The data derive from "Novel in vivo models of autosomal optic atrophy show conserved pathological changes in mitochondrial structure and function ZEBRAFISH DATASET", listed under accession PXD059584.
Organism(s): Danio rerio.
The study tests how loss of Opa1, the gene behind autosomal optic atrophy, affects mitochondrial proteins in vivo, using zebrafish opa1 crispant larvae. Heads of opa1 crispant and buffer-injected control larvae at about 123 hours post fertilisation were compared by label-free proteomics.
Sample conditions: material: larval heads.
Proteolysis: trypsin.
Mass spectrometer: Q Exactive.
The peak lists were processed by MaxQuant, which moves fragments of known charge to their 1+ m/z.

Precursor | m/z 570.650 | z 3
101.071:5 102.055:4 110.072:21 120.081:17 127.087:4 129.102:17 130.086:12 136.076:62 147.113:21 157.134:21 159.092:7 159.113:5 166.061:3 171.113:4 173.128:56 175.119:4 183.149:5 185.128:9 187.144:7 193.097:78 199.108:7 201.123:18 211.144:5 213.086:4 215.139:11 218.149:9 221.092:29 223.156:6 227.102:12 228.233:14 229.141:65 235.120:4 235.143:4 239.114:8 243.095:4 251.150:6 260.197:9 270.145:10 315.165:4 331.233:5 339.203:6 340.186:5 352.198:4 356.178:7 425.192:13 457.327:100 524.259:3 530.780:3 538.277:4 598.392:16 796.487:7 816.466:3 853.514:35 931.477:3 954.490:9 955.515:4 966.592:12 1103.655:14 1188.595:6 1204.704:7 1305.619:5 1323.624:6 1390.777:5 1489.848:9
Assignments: 110.072 = imm. H, 129.102 = y(1)-H2O, 130.086 = y(1)-NH3, 136.076 = imm. Y, 147.113 = y(1), 159.092 = imm. W, 193.097 = a(2), 221.092 = b(2), 260.197 = y(2), 270.145 = TPA internal, 331.233 = y(3), 339.203 = PAVA internal, 352.198 = THI internal, 425.192 = WTH internal, 524.259 = VWTH internal, 538.277 = WTHI internal, 598.392 = y(6), 796.487 = y(8), 853.514 = y(9), 966.592 = y(10), 1103.655 = y(11), 1204.704 = y(12), 1390.777 = y(13), 1489.848 = y(14)
Putative peptide: GYVWTHIGPTPAVAIK - 99%
Share of listed intensity explained: 46%
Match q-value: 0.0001
From protein: GATA zinc finger domain-containing protein 1 (gatad1, Q1L8G7)
Residues: 223-238
Taxon: Danio rerio
Precursor neutral mass: 1708.928 Da
Residues whose order the peaks leave open: G1-Y2, P9-T10, P11-V13